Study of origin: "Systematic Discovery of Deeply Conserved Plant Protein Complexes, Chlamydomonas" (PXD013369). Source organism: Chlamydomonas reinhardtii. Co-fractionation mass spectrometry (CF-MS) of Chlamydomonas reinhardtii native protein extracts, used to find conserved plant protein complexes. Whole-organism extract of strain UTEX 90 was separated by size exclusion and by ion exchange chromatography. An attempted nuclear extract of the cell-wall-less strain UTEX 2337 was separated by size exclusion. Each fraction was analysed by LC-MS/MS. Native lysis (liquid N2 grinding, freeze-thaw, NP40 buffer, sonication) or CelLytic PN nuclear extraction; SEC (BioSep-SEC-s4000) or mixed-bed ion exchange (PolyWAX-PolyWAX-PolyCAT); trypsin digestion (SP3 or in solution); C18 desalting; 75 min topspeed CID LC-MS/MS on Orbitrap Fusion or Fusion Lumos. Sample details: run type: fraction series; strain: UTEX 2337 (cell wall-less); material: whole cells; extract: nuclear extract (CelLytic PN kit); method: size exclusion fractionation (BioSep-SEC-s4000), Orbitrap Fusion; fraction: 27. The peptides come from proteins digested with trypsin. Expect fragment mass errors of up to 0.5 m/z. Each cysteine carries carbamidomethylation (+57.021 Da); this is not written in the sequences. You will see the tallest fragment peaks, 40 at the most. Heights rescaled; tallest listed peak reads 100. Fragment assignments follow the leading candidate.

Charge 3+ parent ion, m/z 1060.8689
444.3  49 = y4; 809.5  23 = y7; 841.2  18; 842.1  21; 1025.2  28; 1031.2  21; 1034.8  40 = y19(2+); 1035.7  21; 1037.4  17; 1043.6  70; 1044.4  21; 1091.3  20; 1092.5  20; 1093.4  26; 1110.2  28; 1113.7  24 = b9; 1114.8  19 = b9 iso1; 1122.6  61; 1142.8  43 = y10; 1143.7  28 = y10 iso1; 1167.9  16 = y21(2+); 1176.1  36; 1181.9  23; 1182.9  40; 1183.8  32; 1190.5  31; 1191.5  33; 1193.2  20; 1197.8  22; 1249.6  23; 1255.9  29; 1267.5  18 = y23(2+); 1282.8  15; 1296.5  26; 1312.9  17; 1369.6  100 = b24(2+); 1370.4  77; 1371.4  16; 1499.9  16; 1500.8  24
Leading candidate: MQLFQAQHEPAPSLEALFSFVHLDPATR - 60%
Observed mass: 3179.585 Da